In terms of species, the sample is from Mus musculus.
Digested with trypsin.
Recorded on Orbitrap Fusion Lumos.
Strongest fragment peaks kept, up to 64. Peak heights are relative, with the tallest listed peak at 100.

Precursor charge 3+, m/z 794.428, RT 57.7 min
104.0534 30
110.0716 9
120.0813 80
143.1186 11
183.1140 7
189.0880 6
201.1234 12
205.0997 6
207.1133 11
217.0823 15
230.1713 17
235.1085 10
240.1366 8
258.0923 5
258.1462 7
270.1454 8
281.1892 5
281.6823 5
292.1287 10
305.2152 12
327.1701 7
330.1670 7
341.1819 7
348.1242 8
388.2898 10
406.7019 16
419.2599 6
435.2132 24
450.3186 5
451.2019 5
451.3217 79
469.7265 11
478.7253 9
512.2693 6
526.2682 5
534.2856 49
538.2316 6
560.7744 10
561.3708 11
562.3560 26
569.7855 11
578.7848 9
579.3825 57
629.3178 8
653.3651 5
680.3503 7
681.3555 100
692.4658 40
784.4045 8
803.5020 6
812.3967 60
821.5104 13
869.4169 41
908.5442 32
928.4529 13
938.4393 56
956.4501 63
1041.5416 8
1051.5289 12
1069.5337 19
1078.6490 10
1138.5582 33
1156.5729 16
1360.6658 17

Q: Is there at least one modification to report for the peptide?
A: Yes, this peptide carries a TMTpro tag on the N-terminus and a TMTpro tag on K16.

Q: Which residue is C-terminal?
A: The residue is lysine (K).

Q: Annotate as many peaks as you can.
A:
immonium M: 104.0534
immonium F: 120.0813
int SL-H2O: 183.1140
int SE-CO: 189.0880
int SL: 201.1234
int FG: 205.0997
int SF-CO: 207.1133
int SE: 217.0823
int SF: 235.1085
int GSL-H2O: 240.1366
int GSL: 258.1462
y(2)-NH3²⁺: 281.6823
int SFG: 292.1287
intact tag: 305.2152
int ISE: 330.1670
b(1): 419.2599
y(1): 451.3217
b(2): 534.2856
y(2)-H2O: 561.3708
y(2)-NH3: 562.3560
y(2): 579.3825
a(3): 653.3651
b(3): 681.3555
y(3): 692.4658
a(4): 784.4045
y(4)-H2O: 803.5020
b(4): 812.3967
y(4): 821.5104
b(5): 869.4169
y(5): 908.5442
a(6): 928.4529
b(6)-H2O: 938.4393
b(6): 956.4501
a(7): 1041.5416
b(7)-H2O: 1051.5289
b(7): 1069.5337
y(7): 1078.6490
b(8)-H2O: 1138.5582
b(8): 1156.5729
b(10): 1360.6658

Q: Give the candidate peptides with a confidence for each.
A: {"(+304.21)-NDFMGSLSFGISELQK(+304.21)": "99%"}

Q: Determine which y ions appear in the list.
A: y1, y2, y3, y4, y5 and y7.

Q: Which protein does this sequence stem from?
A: Protein kinase C beta type (Prkcb, P68404), residues 253 to 268.